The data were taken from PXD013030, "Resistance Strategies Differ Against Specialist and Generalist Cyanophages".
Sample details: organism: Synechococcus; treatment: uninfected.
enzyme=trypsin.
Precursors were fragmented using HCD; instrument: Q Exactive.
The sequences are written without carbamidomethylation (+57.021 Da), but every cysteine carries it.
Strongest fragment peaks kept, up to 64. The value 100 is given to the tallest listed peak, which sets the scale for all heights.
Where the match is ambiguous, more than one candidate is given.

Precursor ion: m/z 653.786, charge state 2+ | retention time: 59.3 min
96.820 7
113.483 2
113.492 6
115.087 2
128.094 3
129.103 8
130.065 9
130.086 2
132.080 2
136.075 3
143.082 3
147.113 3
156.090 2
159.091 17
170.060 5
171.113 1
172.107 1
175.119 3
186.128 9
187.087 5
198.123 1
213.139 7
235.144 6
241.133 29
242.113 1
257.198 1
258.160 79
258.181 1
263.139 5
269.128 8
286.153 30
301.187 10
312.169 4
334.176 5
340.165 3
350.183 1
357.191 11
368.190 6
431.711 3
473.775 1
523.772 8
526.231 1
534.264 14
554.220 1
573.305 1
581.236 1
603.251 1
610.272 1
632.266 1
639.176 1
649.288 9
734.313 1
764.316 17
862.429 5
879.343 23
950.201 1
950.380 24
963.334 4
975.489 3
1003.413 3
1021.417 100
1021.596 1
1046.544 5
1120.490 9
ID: WVAADDDSSNAR
ID confidence: 0.99
Other contenders: none found
PTMs: none
Molecular formula: C53H79N17O22
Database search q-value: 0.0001
Measured neutral mass: 1305.557 Da
Residues whose order the peaks leave open: S8-A11
Annotation: 115.087 [internal AA-28], 143.082 [internal AA], 159.091 [imm W], 171.113 [internal VA], 175.119 [y1], 258.160 [a2], 286.153 [b2], 357.191 [b3], 534.264 [y5], 632.266 [y6-17], 649.288 [y6], 764.316 [y7], 879.343 [y8], 950.380 [y9], 1003.413 [y10-18], 1021.417 [y10], 1120.490 [y11]